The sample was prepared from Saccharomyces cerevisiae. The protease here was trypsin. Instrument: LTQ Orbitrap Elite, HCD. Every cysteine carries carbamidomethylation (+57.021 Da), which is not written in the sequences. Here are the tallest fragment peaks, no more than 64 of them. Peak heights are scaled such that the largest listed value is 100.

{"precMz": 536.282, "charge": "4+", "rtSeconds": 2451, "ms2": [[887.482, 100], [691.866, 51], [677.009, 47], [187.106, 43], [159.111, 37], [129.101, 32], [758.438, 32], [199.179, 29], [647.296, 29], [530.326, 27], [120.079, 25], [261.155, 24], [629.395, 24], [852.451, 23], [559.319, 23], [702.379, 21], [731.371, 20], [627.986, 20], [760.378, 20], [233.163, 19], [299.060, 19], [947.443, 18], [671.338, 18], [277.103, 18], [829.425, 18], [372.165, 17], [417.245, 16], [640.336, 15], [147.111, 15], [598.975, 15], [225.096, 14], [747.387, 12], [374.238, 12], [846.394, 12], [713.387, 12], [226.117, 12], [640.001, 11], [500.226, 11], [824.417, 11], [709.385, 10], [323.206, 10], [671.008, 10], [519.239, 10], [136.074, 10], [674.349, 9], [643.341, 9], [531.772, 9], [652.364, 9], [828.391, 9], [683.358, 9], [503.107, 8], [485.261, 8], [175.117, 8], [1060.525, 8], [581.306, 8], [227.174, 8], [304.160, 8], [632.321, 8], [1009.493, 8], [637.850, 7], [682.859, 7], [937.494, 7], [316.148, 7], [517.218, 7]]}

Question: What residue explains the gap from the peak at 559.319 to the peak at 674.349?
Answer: Peak-to-peak difference 115.030; matches asparagine (N) with deamidation, residue mass 115.027.

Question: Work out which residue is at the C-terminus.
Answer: It is lysine (K).

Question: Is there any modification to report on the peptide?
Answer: Yes, specifically deamidation on N14.

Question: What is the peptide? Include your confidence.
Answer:
- IFSHFQPPKLTDGN[+0.9840]GQINK 98%

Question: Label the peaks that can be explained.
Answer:
691.866: y13^2
677.009: y18^3
129.101: y1-H2O
120.079: imm F
559.319: y5
731.371: y7
627.986: b17^3
760.378: b6
233.163: a2
947.443: y9
829.425: y15^2
372.165: int. FSH
640.336: b11-NH3^2
147.111: y1
598.975: y16^3
747.387: y14-NH3^2
374.238: y3
846.394: y8
500.226: int. SHFQ
323.206: int. PPK
674.349: y6
643.341: y12^2
531.772: p-H2O^4
652.364: int. PPKLTD
828.391: y8-H2O
683.358: y13-NH3^2
1060.525: y10
632.321: b5
682.859: y13-H2O^2

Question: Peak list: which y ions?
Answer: y1, y3, y5, y6, y7, y8, y9, y10, y12, y13, y15, y16 and y18.

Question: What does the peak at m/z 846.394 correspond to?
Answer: m/z 846.394 corresponds to y8, i.e. the last 8 residues (DGNGQINK), charge 1+.